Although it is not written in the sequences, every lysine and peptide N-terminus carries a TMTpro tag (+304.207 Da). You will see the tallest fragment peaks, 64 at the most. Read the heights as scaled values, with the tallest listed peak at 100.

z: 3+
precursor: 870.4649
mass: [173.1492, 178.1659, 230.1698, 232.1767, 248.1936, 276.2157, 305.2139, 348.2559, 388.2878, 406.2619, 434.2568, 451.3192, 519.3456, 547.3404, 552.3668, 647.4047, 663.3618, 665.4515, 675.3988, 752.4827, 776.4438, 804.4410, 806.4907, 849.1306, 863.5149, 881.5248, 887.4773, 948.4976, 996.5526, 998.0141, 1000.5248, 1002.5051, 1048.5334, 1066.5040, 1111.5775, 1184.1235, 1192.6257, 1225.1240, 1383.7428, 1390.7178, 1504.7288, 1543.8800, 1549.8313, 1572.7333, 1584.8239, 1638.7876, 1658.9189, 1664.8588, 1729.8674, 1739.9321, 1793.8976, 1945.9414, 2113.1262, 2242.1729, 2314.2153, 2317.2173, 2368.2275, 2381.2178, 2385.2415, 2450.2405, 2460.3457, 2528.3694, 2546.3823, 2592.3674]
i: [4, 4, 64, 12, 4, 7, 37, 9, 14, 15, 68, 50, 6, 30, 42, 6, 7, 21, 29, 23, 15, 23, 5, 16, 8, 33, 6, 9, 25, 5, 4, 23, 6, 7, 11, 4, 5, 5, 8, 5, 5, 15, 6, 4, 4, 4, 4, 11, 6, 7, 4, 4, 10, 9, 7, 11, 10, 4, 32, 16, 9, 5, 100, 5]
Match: ELQEM[Oxidation]DKDDESLTK [confident]
Chemical formula: C92[13C]21H188N20[15N]6O40S
Precursor mass error: +0.2 ppm
Matched intensity: 56%
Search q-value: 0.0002
Protein match: Rho GDP-dissociation inhibitor 2 (Arhgdib, Q61599)
Organism: Mus musculus
Fragment annotation: 451.3192: y1, 552.3668: y2, 665.4515: y3, 752.4827: y4, 881.5248: y5, 996.5526: y6, 1111.5775: y7, 1543.8800: y8, 1658.9189: y9, 434.2568: b1, 547.3404: b2, 675.3988: b3, 804.4410: b4, 1066.5040: b6, 863.5149: y5-H2O, 887.4773: b5-CH4SO, 1002.5051: b6-CH4SO, 1549.8313: b8-CH4SO, 1664.8588: b9-CH4SO, 1793.8976: b10-CH4SO, 406.2619: a1, 519.3456: a2, 647.4047: a3, 776.4438: a4, 849.1306: parent-CH4SO 3+, 663.3618: internal DKD, 305.2139: cleaved tag

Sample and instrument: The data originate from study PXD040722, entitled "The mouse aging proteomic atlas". The specimen is from Mus musculus. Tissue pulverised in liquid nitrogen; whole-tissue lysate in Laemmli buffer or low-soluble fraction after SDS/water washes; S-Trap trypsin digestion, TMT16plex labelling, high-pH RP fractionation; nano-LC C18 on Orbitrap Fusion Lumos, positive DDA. Recorded for this sample: strain: C57BL/6J; genotype: wild type; mixed in run: ages 6, 15, 24 and 30 months. enzyme=trypsin. Source instrument: Orbitrap Fusion Lumos.